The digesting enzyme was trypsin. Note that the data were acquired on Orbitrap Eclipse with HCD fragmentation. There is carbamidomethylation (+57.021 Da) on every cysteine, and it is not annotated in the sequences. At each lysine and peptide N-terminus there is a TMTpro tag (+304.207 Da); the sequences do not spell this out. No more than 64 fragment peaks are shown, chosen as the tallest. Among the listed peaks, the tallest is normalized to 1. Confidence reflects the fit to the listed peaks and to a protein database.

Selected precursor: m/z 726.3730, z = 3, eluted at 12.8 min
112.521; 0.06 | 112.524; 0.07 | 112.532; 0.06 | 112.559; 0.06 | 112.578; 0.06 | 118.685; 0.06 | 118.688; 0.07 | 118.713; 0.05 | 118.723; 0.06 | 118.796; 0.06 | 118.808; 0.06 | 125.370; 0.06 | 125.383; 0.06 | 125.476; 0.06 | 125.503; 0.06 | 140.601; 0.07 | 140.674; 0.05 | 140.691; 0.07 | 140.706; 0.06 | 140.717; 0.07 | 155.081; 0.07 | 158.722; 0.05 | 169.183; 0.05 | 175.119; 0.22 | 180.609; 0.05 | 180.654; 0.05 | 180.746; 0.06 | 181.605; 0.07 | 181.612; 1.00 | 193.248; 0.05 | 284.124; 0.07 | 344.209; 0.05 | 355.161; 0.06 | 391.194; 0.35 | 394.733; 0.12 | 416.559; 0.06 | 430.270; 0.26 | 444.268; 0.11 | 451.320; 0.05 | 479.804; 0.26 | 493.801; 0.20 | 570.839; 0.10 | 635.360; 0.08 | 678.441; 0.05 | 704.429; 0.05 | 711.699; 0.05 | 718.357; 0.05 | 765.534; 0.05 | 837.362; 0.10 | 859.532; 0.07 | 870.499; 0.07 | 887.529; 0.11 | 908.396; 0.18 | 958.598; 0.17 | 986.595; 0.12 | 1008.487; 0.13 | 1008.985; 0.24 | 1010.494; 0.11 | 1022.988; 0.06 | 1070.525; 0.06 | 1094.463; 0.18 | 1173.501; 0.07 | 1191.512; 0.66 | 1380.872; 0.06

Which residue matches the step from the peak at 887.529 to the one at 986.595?
The spacing of 99.066 matches valine (V), whose residue mass is 99.068.

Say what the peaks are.
- y1, 175.12
- internal PGE, 284.12
- b3 2+, 344.21
- internal PGEA, 355.16
- y3, 391.19
- b4 2+, 394.73
- b5 2+, 444.27
- b6 2+, 493.80
- b8 2+, 570.84
- b9 2+, 635.36
- y7, 837.36
- a5, 859.53
- b5-NH3, 870.50
- b5, 887.53
- y8, 908.40
- a6, 958.60
- b6, 986.60
- y10, 1094.46
- y11-H2O, 1173.50
- y11, 1191.51

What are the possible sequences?
RPETVVPGEATETDSER
Assignment confidence: secure
Close rivals: -

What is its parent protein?
Biogenesis of lysosome-related organelles complex 1 subunit 3 (BLOC1S3, Q6QNY0), residues 13 to 29.

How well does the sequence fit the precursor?
Error in ppm: +1.8 (calculated m/z 726.3717).